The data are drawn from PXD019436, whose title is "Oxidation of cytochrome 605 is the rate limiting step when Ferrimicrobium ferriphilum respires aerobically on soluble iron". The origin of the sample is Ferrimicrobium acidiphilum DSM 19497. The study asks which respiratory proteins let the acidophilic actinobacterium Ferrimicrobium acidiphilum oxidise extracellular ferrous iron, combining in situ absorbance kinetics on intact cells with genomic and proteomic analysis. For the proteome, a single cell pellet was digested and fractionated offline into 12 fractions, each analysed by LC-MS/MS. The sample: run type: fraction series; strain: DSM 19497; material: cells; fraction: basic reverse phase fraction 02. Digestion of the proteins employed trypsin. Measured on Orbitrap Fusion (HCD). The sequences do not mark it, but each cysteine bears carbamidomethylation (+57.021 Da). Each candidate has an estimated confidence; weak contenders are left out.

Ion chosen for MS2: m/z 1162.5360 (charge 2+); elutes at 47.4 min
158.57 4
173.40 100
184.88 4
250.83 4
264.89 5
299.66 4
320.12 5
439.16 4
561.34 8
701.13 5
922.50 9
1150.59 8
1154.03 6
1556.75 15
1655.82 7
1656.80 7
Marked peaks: 561.34: y(5), 922.50: y(8) +PTY, 1150.59: y(10) +NN, 1556.75: y(13) +ENY, 1655.82: y(14) +V, 320.12: b(3) +GFD, 1154.03: parent-NH3^2
Candidate sequences:
1. GFDYWVENYNNPTYGPLFK | 0.90
Modified residues: none; Matched intensity: 30%; Backbone bonds with an ion: 6 of 18; Peptide ends: one end was not made by the enzyme